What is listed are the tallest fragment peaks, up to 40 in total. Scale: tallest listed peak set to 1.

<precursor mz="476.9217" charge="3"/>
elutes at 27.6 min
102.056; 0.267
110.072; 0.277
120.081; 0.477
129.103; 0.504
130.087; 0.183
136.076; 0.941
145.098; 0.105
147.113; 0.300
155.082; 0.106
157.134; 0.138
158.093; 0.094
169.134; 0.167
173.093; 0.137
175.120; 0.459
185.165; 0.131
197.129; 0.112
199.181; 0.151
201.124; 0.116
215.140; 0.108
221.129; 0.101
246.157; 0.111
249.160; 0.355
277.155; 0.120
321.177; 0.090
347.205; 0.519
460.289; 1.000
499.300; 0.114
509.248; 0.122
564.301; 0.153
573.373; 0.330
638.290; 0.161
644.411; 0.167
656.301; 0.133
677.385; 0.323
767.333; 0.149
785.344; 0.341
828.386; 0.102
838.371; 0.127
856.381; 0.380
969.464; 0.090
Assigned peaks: 102.056 [a1], 145.098 [int(TA-CO)], 155.082 [int(TA-H2O)], 158.093 [y1-NH3], 173.093 [int(TA)], 175.120 [y1], 197.129 [int(LT-H2O)], 215.140 [int(LT)], 246.157 [y2], 347.205 [y3], 460.289 [y4], 509.248 [b5-H2O], 573.373 [y5], 638.290 [b6-H2O], 644.411 [y6], 656.301 [b6], 767.333 [b7-H2O], 785.344 [b7], 828.386 [a8], 838.371 [b8-H2O], 856.381 [b8], 969.464 [b9]
Proposed peptide: EGRPSEEAILTAR
Estimated confidence: 99%
Monoisotopic mass: 1427.7369 Da
Precursor error: +4.5 ppm
Backbone bonds with an ion: 7 of 12
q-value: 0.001
Neutral mass: 1427.743 Da
Order not fixed by the main ion series: E1-E6

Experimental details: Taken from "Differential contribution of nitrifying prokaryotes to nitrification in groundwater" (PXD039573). Sample details: material: groundwater filter biomass (0.2 µm); setting: karstic carbonate rock aquifer groundwater; extract: phenol-chloroform protein extract, in-gel tryptic digest. Digestion enzyme: trypsin. Spectra were recorded on Q Exactive HF using HCD fragmentation.